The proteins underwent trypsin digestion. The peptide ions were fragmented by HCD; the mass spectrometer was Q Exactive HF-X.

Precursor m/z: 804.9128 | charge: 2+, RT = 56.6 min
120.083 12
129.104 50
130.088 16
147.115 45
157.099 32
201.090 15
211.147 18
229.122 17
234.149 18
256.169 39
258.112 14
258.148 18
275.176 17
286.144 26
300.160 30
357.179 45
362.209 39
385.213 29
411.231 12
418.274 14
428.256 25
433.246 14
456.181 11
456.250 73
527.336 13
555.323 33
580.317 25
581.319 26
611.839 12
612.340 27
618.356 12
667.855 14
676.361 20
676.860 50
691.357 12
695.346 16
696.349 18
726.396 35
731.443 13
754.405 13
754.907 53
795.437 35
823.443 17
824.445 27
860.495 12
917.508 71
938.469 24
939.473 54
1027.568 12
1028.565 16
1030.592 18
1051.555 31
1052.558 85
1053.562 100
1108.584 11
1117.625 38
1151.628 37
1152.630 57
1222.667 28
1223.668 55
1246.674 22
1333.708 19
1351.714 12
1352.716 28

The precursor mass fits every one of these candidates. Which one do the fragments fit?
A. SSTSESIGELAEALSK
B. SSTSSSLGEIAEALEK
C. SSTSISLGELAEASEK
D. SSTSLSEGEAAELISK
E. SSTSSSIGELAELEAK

Answer A: SSTSESIGELAEALSK. b and y ion matches: 10 for A, 4 for B, 4 for C, 6 for D and 4 for E.

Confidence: 99%
Peak labels: 129.104 (y(1)-H2O) | 130.088 (y(1)-NH3) | 147.115 (y(1)) | 234.149 (y(2)) | 258.112 (b(3)-H2O) | 418.274 (y(4)) | 618.356 (y(6)) | 731.443 (y(7)) | 917.508 (y(9)) | 1030.592 (y(10)) | 1117.625 (y(11)) | 1246.674 (y(12)) | 1333.708 (y(13))